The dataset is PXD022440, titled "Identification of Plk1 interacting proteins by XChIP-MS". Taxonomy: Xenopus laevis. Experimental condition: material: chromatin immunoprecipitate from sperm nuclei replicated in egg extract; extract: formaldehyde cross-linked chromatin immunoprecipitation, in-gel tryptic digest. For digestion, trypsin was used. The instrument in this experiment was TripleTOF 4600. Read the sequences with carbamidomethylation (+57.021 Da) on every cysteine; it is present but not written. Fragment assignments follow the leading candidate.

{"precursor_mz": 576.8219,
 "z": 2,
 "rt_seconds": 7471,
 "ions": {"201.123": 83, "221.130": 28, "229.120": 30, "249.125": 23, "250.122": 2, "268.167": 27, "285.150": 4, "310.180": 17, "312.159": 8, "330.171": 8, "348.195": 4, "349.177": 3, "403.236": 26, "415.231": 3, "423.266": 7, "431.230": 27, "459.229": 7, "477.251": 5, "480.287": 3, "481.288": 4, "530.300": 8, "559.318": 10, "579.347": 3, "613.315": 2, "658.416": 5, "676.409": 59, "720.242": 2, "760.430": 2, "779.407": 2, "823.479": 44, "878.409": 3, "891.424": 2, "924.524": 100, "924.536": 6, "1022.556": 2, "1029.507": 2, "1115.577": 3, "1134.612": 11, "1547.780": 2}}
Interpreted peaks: 310.180 y(2) +YK | 423.266 y(3) +L | 480.287 y(4) +G | 676.409 y(6) +VP | 823.479 y(7) +F | 924.524 y(8) +T | 229.120 b(2) +DI | 330.171 b(3) +T | 312.159 b(3)-H2O | 459.229 b(4)-H2O | 201.123 a(2) | 221.130 int(TF-CO) | 249.125 int(TF) | 268.167 int(PGL) | 348.195 int(TFV) | 431.230 int(PGLY)
Best candidate: DITFVPGLYK
Certainty: 98%
Precursor error: +5.7 ppm
Share of listed intensity explained: 81%
Bonds covered: 6 of 9
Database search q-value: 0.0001